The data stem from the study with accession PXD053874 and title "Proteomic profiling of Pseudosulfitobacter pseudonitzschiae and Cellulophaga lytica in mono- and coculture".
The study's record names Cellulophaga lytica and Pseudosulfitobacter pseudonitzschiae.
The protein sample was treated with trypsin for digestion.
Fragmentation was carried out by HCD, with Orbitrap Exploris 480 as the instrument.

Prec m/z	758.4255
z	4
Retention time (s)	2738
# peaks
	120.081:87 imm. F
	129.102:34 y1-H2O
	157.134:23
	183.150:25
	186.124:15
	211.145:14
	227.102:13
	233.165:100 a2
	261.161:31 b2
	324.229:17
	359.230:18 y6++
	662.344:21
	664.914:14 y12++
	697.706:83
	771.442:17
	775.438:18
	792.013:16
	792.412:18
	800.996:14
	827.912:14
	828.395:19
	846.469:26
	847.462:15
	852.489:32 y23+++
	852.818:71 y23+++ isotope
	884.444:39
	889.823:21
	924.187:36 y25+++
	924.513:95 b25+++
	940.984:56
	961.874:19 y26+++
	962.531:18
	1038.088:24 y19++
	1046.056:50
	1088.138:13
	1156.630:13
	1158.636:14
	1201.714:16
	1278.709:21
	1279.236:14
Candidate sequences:
#1 FLSQPFHVAEQFTGLKGVLVDIKDTIK (high)
Modifications: none | Molecular formula: C142H224N34O39 | Theoretical neutral mass: 3029.6590 Da | Mass error: +4.6 ppm | Bond coverage: 7 of 26 | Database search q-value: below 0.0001 | Protein match: ATP synthase subunit beta (atpD, F0RER9) | Species: Cellulophaga lytica | Measured neutral mass: 3029.673 Da